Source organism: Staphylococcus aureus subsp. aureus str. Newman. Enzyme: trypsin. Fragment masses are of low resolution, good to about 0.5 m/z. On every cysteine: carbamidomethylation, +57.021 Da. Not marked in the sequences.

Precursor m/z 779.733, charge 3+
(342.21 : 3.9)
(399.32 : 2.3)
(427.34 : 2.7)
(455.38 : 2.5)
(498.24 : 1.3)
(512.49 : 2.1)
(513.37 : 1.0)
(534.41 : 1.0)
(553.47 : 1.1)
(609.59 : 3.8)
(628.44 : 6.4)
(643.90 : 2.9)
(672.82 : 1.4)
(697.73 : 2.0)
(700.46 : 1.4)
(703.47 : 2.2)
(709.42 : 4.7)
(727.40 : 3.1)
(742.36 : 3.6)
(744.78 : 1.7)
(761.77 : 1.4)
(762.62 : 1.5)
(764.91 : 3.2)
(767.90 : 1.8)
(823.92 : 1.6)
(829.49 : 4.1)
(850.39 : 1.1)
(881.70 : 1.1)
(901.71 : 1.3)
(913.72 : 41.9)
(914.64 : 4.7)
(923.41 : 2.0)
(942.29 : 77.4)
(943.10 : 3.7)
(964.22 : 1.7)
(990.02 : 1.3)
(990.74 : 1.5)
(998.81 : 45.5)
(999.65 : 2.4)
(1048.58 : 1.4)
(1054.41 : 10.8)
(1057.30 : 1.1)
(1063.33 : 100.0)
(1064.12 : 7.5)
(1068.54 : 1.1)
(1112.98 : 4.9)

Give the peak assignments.
643.90 -> y10^2, 764.91 -> y12^2, 829.49 -> y13^2, 913.72 -> y15^2, 942.29 -> y16^2, 998.81 -> y17^2, 1063.33 -> y18^2, 709.42 -> y18^3, 1112.98 -> y19^2, 742.36 -> y19^3, 342.21 -> b3, 455.38 -> b4, 512.49 -> b5, 1054.41 -> y18-18^2

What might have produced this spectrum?
IVEIGPAEEIYQNPLHDYTK(+8.01) (99%)

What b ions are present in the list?
b3, b4 and b5.

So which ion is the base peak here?
The peak at m/z 1063.33 comes from y18^2, that is, the last 18 residues (EIGPAEEIYQNPLHDYTK), charge 2+.

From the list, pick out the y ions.
y10, y12, y13, y15, y16, y17, y18 and y19.